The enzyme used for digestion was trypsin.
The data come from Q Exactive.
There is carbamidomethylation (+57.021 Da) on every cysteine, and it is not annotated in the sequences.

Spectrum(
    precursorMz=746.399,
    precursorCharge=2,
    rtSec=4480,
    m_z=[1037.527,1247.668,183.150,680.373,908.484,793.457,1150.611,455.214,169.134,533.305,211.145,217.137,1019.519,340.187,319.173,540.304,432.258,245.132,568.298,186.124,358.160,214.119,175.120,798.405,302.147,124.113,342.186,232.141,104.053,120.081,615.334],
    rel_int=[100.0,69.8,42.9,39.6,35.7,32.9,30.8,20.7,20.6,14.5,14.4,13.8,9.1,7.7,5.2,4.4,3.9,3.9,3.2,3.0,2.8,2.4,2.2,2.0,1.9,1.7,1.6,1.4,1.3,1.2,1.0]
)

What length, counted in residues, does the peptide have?
13 residues long.

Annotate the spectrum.
y1 +R (175.12); y2 +G (232.14); y3 +S (319.17); y4 +I (432.26); y5 +T (533.31); y6 +F (680.37); y7 +I (793.46); y8 +D (908.48); y9 +E (1037.53); y10 +I (1150.61); y11 +P (1247.67); b2 +LM (245.13); b3 +P (342.19); y3-NH3 (302.15); y9-H2O (1019.52); y11-H2O^2 (615.33); a2 (217.14); int. PI-CO (183.15); int. PI (211.15); int. PIE (340.19); int. IED (358.16); int. PIED (455.21); int. PIEDI (568.30); Imm-M (104.05); Imm-F (120.08)

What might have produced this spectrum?
LMPIEDIFTISGR
Match probability: 0.99
Other possibilities: none in contention

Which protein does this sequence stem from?
Elongation factor Tu (tufA, A0A0B7GXP9, Treponema phagedenis), residues 213 to 225 (shared; other genes: 3).